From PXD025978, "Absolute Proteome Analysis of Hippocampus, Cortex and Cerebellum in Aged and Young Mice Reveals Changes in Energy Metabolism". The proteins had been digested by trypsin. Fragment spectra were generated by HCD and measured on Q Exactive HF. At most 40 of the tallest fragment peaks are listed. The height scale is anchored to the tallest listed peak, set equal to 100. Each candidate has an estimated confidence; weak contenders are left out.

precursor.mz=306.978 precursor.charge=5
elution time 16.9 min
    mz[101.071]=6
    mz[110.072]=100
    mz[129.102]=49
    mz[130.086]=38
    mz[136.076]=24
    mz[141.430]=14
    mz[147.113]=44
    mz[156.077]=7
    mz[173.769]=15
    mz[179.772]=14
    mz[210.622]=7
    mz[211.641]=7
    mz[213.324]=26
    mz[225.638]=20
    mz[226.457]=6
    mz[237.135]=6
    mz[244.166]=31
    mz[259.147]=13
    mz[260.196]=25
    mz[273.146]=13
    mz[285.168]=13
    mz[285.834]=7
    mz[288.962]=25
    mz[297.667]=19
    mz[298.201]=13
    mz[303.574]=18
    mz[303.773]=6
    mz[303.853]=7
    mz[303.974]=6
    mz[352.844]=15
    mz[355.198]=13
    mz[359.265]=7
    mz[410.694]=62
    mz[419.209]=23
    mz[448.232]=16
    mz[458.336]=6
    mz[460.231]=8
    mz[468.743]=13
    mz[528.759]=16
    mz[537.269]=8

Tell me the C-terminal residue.
The residue is lysine (K).

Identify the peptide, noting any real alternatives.
RRHSGQDVHVVLK
Confidence in the match: 99%

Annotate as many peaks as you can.
110.072: immonium H
410.694: b(7)-NH3++
129.102: y(1)-H2O
147.113: y(1)
130.086: y(1)-NH3
260.196: y(2)
419.209: b(7)++
225.638: b(3)++
297.667: b(5)++
303.574: precursor-NH3^5
528.759: b(9)-NH3++
179.772: b(4)+++
468.743: b(8)++
298.201: y(5)++
460.231: b(8)-NH3++
537.269: b(9)++
359.265: y(3)
303.974: precursor-NH3^5 13C2
303.773: precursor-NH3^5 13C
101.071: immonium Q
237.135: internal VH
458.336: y(4)